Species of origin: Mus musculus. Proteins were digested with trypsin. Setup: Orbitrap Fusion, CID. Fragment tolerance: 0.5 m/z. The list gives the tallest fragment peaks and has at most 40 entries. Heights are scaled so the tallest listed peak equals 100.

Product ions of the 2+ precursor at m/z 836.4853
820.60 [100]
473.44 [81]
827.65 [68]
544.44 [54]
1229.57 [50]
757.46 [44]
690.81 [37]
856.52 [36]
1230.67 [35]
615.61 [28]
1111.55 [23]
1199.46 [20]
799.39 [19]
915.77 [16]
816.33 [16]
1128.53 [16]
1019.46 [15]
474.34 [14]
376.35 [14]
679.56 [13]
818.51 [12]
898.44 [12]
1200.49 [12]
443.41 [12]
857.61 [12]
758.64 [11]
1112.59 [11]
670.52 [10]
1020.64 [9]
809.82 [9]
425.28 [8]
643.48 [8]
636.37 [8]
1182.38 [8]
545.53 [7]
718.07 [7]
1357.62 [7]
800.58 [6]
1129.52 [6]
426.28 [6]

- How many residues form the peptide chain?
  13 residues.

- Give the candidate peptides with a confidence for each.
  * QSVQPLYVNVAPK[+229.1629]	0.99

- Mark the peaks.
  473.44 is y2, 827.65 is prec-H2O++, 544.44 is y3, 1229.57 is y9, 757.46 is y5, 856.52 is y6, 1230.67 is y9 M+1, 615.61 is y9++, 1111.55 is b10-NH3, 1199.46 is b11, 799.39 is b7-NH3, 816.33 is b7, 1128.53 is b10, 1019.46 is y7, 474.34 is y2 M+1, 376.35 is y1, 679.56 is y10++, 898.44 is b8-NH3, 1200.49 is b11 M+1, 443.41 is b4, 857.61 is y6 M+1, 758.64 is y5 M+1, 1112.59 is b10-NH3 M+1, 1020.64 is y7 M+1, 425.28 is b4-H2O, 643.48 is y4, 636.37 is b6-NH3, 1182.38 is b11-NH3, 545.53 is y3 M+1, 1357.62 is y10, 800.58 is b7-NH3 M+1, 1129.52 is b10 M+1

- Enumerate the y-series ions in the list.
  y1, y2, y3, y4, y5, y6, y7, y9 and y10.

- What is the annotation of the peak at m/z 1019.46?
  For m/z 1019.46, the assignment is y7: the last 7 residues (YVNVAPK), charge 1+.

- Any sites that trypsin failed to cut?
  No site was missed.

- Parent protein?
  Vascular cell adhesion protein 1 (Vcam1, P29533), residues 500 to 512.